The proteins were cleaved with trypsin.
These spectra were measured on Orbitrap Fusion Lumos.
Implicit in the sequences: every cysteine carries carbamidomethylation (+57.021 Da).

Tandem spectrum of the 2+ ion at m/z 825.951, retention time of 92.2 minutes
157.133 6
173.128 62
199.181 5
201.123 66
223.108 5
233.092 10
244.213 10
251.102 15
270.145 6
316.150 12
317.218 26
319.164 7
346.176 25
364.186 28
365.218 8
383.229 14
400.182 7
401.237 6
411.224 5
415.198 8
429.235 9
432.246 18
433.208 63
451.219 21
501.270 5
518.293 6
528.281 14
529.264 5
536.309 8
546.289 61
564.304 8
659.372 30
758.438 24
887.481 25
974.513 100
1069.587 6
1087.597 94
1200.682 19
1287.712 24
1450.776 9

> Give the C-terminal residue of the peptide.
K, lysine.

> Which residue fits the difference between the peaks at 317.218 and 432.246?
Gap: 115.028 | Match: aspartate (D) | Residue mass: 115.027

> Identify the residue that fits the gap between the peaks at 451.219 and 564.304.
The peaks are 113.085 apart, matching leucine or isoleucine (L/I) with residue mass 113.084.

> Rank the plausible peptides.
* SLYSIISEVINDGIK - near certain, 99%

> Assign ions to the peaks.
173.128 a2; 201.123 b2; 223.108 int YS-28; 233.092 int YS-18; 251.102 int YS; 316.150 int SEV; 317.218 y3; 346.176 b3-18; 364.186 b3; 400.182 int INDG; 401.237 int SIIS; 429.235 int ISEV; 432.246 y4; 433.208 b4-18; 451.219 b4; 528.281 y5-18; 529.264 y5-17; 536.309 a5; 546.289 y5; 564.304 b5; 659.372 y6; 758.438 y7; 887.481 y8; 974.513 y9; 1069.587 y10-18; 1087.597 y10; 1200.682 y11; 1287.712 y12; 1450.776 y13

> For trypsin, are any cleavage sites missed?
None present.

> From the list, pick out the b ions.
b2, b3, b4 and b5.

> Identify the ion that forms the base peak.
m/z 974.513, ion y9, the last 9 residues (SEVINDGIK), charge 1+.

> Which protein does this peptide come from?
Rap/Ran GTPase activating protein, putative (EHI_139960, C4M954), residues 711 to 725.